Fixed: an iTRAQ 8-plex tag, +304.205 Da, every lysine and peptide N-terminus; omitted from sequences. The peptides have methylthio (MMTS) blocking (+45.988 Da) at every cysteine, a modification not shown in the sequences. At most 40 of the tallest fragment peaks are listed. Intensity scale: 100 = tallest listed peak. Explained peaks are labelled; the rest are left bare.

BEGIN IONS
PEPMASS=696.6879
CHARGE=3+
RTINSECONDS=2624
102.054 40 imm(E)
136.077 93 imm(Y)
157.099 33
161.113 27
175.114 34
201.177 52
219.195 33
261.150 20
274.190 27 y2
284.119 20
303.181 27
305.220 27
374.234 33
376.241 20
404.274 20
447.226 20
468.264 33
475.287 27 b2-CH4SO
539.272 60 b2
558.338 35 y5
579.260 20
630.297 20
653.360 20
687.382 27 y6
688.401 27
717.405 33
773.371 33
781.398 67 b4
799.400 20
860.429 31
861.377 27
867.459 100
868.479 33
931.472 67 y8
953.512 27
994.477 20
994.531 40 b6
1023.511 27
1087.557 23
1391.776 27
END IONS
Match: SM[Oxidation]LEVNYPM[Oxidation]ENGIVR
How sure: very high
Not ruled out: -
Mods: oxidation on M2 and oxidation on M9
Theoretical neutral mass: 2087.0334 Da
Error: +4.0 ppm
Intensity explained: 35%
Protein: Actin-related protein 2 (ACTR2, P61160)
Residues whose order the peaks leave open: S1-M2, L3-E4, V5-N6, P8-M9, N11-I13, V14-R15

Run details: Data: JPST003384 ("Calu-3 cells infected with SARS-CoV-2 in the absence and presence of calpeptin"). Source species: Homo sapiens. Recorded for this sample: strain: Calu-3; material: cells. The digestion used trypsin. For these measurements the instrument was TripleTOF 5600.